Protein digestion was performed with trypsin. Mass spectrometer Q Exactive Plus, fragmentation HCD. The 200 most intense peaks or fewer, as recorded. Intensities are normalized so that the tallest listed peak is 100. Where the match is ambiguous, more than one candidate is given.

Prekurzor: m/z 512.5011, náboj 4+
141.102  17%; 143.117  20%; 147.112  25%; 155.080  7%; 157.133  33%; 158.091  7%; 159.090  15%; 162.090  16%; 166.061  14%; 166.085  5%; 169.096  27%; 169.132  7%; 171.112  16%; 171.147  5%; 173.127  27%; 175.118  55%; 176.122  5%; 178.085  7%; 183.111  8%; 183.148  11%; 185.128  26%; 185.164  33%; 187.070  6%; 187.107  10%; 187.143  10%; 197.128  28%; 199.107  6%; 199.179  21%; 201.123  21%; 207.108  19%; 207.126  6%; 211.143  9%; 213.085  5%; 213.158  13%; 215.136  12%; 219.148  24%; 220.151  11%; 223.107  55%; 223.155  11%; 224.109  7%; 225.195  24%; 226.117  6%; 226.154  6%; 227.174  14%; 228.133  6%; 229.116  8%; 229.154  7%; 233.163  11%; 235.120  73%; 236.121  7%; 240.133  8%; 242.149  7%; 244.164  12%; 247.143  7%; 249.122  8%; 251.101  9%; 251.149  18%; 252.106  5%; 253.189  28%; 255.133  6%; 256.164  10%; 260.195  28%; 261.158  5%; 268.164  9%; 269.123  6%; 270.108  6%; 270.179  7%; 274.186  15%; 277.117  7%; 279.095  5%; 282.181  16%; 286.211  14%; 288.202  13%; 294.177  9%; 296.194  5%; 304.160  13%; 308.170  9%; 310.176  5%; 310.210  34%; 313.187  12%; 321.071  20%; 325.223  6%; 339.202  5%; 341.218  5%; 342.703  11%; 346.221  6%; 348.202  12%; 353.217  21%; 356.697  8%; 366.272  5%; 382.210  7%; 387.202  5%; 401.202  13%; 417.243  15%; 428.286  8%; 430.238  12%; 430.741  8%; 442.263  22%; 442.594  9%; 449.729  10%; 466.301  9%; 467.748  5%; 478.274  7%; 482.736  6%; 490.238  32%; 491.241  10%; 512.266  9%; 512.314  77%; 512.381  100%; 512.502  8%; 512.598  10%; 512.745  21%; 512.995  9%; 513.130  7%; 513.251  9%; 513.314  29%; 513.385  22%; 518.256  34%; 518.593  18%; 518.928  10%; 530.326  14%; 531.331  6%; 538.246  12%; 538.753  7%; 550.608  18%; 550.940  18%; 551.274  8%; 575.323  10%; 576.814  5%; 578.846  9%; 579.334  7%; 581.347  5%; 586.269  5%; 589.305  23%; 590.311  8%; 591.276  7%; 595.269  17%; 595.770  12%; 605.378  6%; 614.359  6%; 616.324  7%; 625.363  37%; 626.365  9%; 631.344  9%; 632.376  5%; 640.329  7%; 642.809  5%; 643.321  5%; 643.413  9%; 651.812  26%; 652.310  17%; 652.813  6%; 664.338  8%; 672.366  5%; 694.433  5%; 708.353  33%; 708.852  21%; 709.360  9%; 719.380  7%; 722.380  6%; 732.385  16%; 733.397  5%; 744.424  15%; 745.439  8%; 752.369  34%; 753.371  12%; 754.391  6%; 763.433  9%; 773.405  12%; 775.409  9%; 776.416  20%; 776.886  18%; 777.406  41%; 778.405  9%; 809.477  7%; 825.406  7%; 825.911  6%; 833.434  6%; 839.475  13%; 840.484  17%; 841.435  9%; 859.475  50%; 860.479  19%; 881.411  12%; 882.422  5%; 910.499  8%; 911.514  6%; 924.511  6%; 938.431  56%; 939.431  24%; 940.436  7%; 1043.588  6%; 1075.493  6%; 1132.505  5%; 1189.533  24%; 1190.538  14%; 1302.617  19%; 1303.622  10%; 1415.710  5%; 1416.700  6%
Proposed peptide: unassigned